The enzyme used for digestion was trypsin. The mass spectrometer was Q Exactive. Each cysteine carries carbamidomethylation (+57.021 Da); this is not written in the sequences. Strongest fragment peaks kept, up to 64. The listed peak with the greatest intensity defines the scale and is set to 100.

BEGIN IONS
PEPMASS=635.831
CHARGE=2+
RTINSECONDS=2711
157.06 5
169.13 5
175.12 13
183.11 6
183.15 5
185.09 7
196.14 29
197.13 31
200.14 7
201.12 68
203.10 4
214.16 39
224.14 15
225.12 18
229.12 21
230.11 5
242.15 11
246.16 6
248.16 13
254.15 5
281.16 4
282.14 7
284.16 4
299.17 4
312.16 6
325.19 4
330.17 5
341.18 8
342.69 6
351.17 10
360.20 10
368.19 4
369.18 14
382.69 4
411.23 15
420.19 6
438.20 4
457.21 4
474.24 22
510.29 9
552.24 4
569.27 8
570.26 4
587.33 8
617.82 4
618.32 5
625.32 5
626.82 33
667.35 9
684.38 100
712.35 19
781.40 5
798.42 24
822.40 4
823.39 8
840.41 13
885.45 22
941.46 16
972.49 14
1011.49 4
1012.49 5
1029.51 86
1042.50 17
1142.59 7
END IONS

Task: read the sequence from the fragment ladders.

From precursor m/z 635.831 and charge 2+, the neutral mass comes to 1269.647 Da.

y ions in order from the C-terminus, measured from water plus a proton (19.018):
y1 175.12: +156.10 = R
y2 246.16: +71.04 = A
y3 360.20: +114.04 = N
y4 474.24: +114.04 = N
y5 587.33: +113.09 = L/I
y6 684.38: +97.05 = P
y7 798.42: +114.04 = N
y8 885.45: +87.03 = S
y9 972.49: +87.04 = S
y10 1029.51: +57.02 = G
y11 1142.59: +113.08 = L/I
The gap from the last y ion to the whole peptide (MH+) is 128.06, which corresponds to Q

b-ion ladder, read starting at the N-terminus, from a single proton (1.007):
b2 242.15: +241.14 = a gap (could be L/I + Q, in either order)
b3 299.17: +57.02 = G

The peptide that matches is QLGSSNPLNNAR, with a calculated mass of 1269.643 Da. The ladders do not distinguish L from I.

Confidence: 0.99
Labelled peaks: 175.12 (y1); 246.16 (y2); 360.20 (y3); 474.24 (y4); 587.33 (y5); 684.38 (y6); 342.69 (y6 2+); 798.42 (y7); 885.45 (y8); 972.49 (y9); 1029.51 (y10); 1142.59 (y11); 242.15 (b2); 299.17 (b3); 457.21 (y4-NH3); 667.35 (y6-NH3); 781.40 (y7-NH3); 1011.49 (y10-H2O); 1012.49 (y10-NH3); 224.14 (b2-H2O); 225.12 (b2-NH3); 281.16 (b3-H2O); 282.14 (b3-NH3); 368.19 (b4-H2O); 369.18 (b4-NH3); 569.27 (b6-H2O); 570.26 (b6-NH3); 214.16 (a2); 626.82 (parent-H2O 2+); 325.19 (int. NPL)